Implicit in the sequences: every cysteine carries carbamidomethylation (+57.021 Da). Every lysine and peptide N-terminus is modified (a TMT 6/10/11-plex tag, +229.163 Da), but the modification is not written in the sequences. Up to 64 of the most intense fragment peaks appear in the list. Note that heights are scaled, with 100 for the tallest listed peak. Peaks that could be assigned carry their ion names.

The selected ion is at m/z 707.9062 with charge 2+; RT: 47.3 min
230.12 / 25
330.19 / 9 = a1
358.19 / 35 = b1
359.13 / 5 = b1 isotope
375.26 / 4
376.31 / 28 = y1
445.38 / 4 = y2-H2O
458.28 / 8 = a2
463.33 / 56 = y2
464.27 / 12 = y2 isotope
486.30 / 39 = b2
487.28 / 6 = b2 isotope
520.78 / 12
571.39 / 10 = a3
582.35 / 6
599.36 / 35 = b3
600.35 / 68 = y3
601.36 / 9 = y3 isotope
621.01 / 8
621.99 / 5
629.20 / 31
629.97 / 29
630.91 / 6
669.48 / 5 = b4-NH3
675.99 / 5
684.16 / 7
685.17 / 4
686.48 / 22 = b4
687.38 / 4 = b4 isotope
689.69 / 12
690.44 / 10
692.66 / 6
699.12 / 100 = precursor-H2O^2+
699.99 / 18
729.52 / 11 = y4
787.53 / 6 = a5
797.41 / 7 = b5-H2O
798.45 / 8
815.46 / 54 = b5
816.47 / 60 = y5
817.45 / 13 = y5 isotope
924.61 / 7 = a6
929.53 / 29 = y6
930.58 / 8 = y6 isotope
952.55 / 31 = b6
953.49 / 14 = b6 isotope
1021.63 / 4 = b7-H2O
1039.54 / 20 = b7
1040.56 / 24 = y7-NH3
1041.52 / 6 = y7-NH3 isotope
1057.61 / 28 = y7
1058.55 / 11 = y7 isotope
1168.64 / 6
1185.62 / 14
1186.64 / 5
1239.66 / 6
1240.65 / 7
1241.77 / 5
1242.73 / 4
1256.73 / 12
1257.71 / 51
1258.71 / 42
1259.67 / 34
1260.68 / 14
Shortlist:
- QQLSEHSK - 0.99
Chemical formula: C55[13C]8H105N15[15N]2O19
Calculated monoisotopic mass: 1413.7982 Da
Precursor mass error: -0.2 ppm
Share of listed intensity explained: 66%
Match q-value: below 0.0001
Species: Homo sapiens
Neutral mass: 1413.798 Da

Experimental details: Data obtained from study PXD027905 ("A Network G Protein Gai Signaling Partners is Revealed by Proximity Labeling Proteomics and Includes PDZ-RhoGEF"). Derived from Homo sapiens. Digestion: trypsin. The spectra come from Orbitrap Fusion, and fragmentation was by CID. Fragment m/z values are accurate only to about 0.5.